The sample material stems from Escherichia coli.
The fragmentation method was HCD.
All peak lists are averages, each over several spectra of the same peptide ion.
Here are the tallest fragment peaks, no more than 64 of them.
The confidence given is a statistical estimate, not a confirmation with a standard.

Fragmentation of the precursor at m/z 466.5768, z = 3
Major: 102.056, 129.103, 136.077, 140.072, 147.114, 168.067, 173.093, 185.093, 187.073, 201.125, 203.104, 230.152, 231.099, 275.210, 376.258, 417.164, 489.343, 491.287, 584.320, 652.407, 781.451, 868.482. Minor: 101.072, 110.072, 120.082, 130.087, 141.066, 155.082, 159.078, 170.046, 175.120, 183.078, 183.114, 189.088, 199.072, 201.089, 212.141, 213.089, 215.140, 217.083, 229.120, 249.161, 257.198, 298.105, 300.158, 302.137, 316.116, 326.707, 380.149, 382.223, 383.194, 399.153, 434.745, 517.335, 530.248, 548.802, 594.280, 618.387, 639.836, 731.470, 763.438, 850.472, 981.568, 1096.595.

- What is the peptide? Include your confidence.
  TEADISEYITKK - firm, 99%

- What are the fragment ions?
  102.056 -> imm E | 129.103 -> y1-H2O | 130.087 -> y1-NH3 | 136.077 -> imm Y | 147.114 -> y1 | 159.078 -> int(AD-CO) | 173.093 -> int(EA-CO) | 183.078 -> int(EA-H2O) | 183.114 -> int(IS-H2O) | 187.073 -> int(AD) | 189.088 -> int(SE-CO) | 199.072 -> int(SE-H2O) | 201.089 -> int(EA) | 201.125 -> int(IS) | 203.104 -> a2 | 212.141 -> int(TK-H2O) | 213.089 -> b2-H2O | 215.140 -> int(IT) | 217.083 -> int(SE) | 229.120 -> int(DI) | 230.152 -> int(TK) | 231.099 -> b2 | 257.198 -> y2-H2O | 275.210 -> y2 | 298.105 -> int(EAD-H2O) | 300.158 -> int(ADI) | 302.137 -> b3 | 316.116 -> int(EAD) | 326.707 -> y5++ | 376.258 -> y3 | 380.149 -> int(SEY) | 382.223 -> y6-H2O++ | 399.153 -> b4-H2O | 417.164 -> b4 | 434.745 -> y7++ | 489.343 -> y4 | 491.287 -> y8++ | 530.248 -> b5 | 548.802 -> y9++ | 584.320 -> y10++ | 639.836 -> y11-H2O++ | 652.407 -> y5 | 763.438 -> y6-H2O | 781.451 -> y6 | 850.472 -> y7-H2O | 868.482 -> y7 | 981.568 -> y8 | 1096.595 -> y9

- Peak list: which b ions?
  b2, b3, b4 and b5.

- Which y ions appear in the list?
  y1, y2, y3, y4, y5, y6, y7, y8, y9 and y10.

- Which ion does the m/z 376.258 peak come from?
  m/z 376.258 represents y3, namely the last 3 residues (TKK), charge 1+.